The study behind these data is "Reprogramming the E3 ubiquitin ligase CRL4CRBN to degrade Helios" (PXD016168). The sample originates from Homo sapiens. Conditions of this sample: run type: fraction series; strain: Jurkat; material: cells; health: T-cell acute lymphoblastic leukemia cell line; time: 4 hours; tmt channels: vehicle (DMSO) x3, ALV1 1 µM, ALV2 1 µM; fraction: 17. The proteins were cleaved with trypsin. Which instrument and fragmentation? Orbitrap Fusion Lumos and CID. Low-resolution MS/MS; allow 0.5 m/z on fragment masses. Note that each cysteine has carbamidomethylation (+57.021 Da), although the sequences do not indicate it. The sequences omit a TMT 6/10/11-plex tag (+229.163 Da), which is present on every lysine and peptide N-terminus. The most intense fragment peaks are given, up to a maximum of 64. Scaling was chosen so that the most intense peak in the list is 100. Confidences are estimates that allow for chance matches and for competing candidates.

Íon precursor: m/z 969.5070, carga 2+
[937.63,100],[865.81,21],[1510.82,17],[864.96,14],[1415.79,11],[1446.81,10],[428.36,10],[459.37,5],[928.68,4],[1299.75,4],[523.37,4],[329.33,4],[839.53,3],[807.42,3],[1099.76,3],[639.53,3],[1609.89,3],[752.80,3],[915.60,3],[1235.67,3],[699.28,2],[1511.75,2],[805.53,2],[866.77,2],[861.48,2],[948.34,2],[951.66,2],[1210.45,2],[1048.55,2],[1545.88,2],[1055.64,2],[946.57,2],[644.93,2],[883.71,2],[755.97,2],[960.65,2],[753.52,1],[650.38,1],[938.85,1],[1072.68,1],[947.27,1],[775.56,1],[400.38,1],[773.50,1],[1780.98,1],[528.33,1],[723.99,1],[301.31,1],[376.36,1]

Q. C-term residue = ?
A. K (lysine).

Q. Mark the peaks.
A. 376.36 is y1, 523.37 is y2, 839.53 is y6, 1299.75 is y10, 1510.82 is y12, 1609.89 is y13, 805.53 is y13++, 329.33 is b1, 428.36 is b2, 639.53 is b4, 1099.76 is b8, 1415.79 is b12, 951.66 is y7-NH3, 865.81 is b6-H2O, 301.31 is a1, 400.38 is a2, 866.77 is b6-H2O 13C, 1511.75 is y12 13C

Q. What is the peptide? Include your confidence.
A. VVPNPFSESGGDM[+15.9949]K
P(correct): 99%

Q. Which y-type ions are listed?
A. y1, y2, y6, y10, y12 and y13.